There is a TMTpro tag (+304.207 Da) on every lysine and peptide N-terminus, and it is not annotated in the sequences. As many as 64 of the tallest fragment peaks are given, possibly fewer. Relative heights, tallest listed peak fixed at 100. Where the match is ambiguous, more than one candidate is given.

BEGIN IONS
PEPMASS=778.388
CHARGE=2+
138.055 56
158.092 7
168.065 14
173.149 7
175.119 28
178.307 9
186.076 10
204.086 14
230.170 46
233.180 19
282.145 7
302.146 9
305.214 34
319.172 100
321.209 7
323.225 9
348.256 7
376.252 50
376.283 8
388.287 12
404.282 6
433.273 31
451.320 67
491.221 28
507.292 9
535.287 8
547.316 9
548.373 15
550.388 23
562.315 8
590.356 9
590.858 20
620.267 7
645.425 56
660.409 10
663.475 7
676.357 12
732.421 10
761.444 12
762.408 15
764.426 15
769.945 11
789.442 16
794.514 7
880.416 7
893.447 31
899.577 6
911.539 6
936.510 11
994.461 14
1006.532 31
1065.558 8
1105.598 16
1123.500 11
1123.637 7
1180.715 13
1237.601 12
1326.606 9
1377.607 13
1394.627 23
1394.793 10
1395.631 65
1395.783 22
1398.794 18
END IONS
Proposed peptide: QENLFEGDSGR [99%]
Chemical formula: C59[13C]7H103N17[15N]2O24
Calculated monoisotopic mass: 1554.7599 Da
Explained intensity: 30%
Bond coverage: 8 of 10
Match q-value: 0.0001
From protein: Tetratricopeptide repeat protein 27 (Ttc27, Q8CD92)
Position in protein: 221-231
Species: Mus musculus
Neutral mass: 1554.761 Da
Residues the ladder does not order: G7-D8, S9-G10
Ions assigned: [(175.12, "y1"), (319.17, "y3"), (491.22, "y5"), (620.27, "y6"), (880.42, "y8"), (994.46, "y9"), (1123.50, "y10"), (433.27, "b1"), (562.32, "b2"), (676.36, "b3"), (789.44, "b4"), (936.51, "b5"), (1065.56, "b6"), (1237.60, "b8"), (158.09, "y1-NH3"), (302.15, "y3-NH3"), (761.44, "a4"), (305.21, "cleaved tag")]

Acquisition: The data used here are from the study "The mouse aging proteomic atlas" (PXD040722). The biological source of the sample is Mus musculus. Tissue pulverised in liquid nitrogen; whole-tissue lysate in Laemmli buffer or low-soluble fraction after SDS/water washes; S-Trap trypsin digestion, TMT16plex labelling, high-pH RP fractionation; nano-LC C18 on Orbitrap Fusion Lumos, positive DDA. Recorded for this sample: strain: C57BL/6J; genotype: wild type; mixed in run: ages 6, 15, 24 and 30 months. For digestion, trypsin was used. Instrument = Orbitrap Fusion Lumos.